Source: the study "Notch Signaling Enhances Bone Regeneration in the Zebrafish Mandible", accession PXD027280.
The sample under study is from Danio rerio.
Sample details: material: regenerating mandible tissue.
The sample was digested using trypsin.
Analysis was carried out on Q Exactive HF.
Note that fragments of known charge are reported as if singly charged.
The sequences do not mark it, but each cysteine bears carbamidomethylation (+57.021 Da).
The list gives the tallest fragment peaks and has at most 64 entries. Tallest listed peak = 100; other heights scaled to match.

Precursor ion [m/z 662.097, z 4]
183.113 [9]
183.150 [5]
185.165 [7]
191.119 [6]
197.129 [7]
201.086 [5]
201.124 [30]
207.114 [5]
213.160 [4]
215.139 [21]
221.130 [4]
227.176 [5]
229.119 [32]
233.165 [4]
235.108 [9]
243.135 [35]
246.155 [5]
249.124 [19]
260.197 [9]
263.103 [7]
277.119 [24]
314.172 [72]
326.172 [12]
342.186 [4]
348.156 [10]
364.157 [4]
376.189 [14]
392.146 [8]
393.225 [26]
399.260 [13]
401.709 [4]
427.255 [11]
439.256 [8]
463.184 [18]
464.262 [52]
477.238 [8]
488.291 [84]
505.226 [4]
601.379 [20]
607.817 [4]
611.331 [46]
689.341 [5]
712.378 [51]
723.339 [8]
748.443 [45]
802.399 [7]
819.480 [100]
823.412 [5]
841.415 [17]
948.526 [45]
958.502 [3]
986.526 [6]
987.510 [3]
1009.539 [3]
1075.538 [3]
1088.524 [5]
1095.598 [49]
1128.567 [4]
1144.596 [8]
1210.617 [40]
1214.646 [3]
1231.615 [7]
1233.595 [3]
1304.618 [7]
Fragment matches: 246.16 y2 +AR, 393.23 y3 +F, 464.26 y4 +A, 611.33 y5 +F, 712.38 y6 +T, 841.42 y7 +E, 1233.60 y11, 1304.62 y12 +A, 243.14 b2 +IE, 314.17 b3 +A, 427.26 b4 +L, 823.41 y7-18, 958.50 b18-18(2+), 215.14 a2, 399.26 a4, 326.17 int(PVE), 439.26 int(LPVE)
First choice: IEALPVELPEHIASASFETFAFAR (0.99)
PTMs: none; Elemental formula: C123H185N29O36; Theoretical neutral mass: 2644.3537 Da; Intensity explained: 35%; Precursor neutral mass: 2644.359 Da; Residues the ladder does not order: I1-E2, P5-I12, S14-F17, A23-R24